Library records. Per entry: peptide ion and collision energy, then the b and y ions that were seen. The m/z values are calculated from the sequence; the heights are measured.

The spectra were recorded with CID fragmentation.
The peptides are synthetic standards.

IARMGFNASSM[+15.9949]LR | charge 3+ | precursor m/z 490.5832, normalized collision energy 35
175.119 4 y1
185.128 5 b2
218.123 1 y3++
261.639 5 y4++
288.203 12 y2
305.155 16 y5++
338.684 2 b6++
340.673 6 y6++
341.230 2 b3
395.705 26 b7++
397.695 10 y7++
431.224 67 b8++
435.238 17 y3
471.229 11 y8++
472.270 20 b4
474.740 34 b9++
518.256 3 b10++
522.270 60 y4
529.292 2 b5
565.260 3 y10++
591.773 8 b11++
609.302 100 y5
643.311 20 y11++
648.315 5 b12++
676.360 14 b6
678.829 15 y12++
680.340 26 y6
790.403 8 b7
794.383 3 y7
861.440 10 b8
948.472 1 b9

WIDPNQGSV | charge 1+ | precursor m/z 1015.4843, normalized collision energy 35
390.198 4 y4
504.241 5 y5
512.250 5 b4
601.294 100 y6
626.293 8 b5
716.321 83 y7
754.352 45 b6
811.373 26 b7
829.405 4 y8
898.405 64 b8

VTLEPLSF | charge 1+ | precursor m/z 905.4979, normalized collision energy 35
366.202 2 y3
443.250 5 b4
463.255 100 y4
540.303 3 b5
592.298 7 y5
653.387 19 b6
705.382 6 y6
740.419 28 b7

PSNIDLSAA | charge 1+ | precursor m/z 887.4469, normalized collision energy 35
299.135 7 b3
412.219 26 b4
527.246 62 b5
589.319 3 y6
640.330 71 b6
703.362 4 y7
727.362 69 b7
790.394 2 y8
798.399 100 b8

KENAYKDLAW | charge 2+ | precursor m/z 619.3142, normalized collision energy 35
205.097 45 y1
258.145 18 b2
276.134 45 y2
303.648 3 b5++
316.674 5 y5++
367.695 3 b6++
372.188 8 b3
389.218 9 y3
398.205 8 y6++
425.209 18 b7++
433.724 3 y7++
443.225 20 b4
481.751 25 b8++
490.745 23 y8++
504.245 45 y4
517.269 100 b9++
555.267 20 y9++
606.288 63 b5
632.340 26 y5
734.383 40 b6
795.404 34 y6
849.410 26 b7
866.441 15 y7
962.494 65 b8
980.484 51 y8
1033.531 97 b9
1109.526 54 y9

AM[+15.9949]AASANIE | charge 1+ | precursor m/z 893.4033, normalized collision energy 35
290.117 1 b3
361.154 2 b4
446.225 2 y4
448.186 3 b5
519.223 12 b6
533.257 5 y5
604.294 3 y6
633.266 12 b7
675.331 12 y7
746.350 100 b8
822.366 1 y8

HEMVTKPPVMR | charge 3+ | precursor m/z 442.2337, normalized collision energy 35
175.119 3 y1
249.112 4 b4++
251.644 8 y4++
267.109 8 b2
300.170 100 y5++
306.159 2 y2
363.684 2 b6++
364.218 5 y6++
398.149 7 b3
405.228 6 y3
412.210 12 b7++
414.742 5 y7++
464.276 2 y8++
497.218 14 b4
502.281 42 y4
510.271 2 b9++
529.796 16 y9++
575.791 8 b10++
594.317 10 y10++
598.265 20 b5
599.333 62 y5
726.360 19 b6
727.428 8 y6

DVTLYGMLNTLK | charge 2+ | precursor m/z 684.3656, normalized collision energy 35
215.103 4 b2
316.150 8 b3
360.210 4 y6++
361.245 13 y3
429.234 60 b4
470.252 8 y8++
475.287 46 y4
577.318 46 y10++
588.372 42 y5
592.298 42 b5
626.852 19 y11++
649.319 23 b6
719.412 19 y6
776.433 90 y7
780.360 23 b7
893.444 33 b8
939.497 100 y8
1007.487 21 b9
1052.581 12 y9
1108.534 13 b10
1153.629 15 y10
1221.618 8 b11

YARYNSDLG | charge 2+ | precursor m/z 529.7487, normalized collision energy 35
189.123 5 y2
235.108 2 b2
277.640 2 b4++
304.150 1 y3
391.209 6 b3
412.698 2 y7++
435.691 21 b7++
448.217 2 y8++
492.233 100 b8++
505.225 3 y5
554.272 2 b4
668.289 10 y6
755.347 6 b6
824.390 5 y7
870.374 34 b7
895.427 2 y8